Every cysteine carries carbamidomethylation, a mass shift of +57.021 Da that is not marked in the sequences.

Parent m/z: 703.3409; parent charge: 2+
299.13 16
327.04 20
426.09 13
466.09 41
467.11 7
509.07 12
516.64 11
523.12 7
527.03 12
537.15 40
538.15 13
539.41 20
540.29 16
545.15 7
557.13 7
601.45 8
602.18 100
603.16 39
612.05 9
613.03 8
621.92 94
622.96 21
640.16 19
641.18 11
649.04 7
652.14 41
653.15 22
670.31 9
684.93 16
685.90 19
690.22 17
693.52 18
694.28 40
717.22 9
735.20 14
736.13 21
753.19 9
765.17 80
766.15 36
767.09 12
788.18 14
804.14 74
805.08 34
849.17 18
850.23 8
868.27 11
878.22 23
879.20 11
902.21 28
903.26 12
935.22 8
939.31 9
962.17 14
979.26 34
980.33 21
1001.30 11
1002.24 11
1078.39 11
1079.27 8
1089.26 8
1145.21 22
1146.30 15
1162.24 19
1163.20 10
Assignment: YPGSVNADPFNPK, probability 99%
Modified residues: none | Formula: C64H92N16O20 | Mass error: -0.1 ppm | Share of listed intensity explained: 38% | Backbone bonds with an ion: 8 of 12 | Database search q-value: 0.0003 | Observed mass: 1404.667 Da | Order not shown by the fragments: P2-G3, P9-N11, P12-K13
Matched peaks:
  545.15 y10^2
  602.18 y5
  603.16 y5 isotope
  621.92 y12^2
  694.28 precursor-H2O^2
  717.22 y6
  788.18 y7
  804.14 b8
  805.08 b8 isotope
  902.21 y8
  903.26 y8 isotope
  1001.30 y9
  1145.21 b11-NH3 or y11
  1162.24 b11
  1163.20 b11 isotope

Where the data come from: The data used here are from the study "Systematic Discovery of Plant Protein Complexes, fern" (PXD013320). Organism: Ceratopteris richardii. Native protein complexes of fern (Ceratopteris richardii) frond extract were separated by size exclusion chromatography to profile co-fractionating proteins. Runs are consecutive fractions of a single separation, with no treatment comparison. Digest: trypsin. The instrument in this experiment was Orbitrap Fusion. MS2 resolution: low (0.5 m/z tolerance).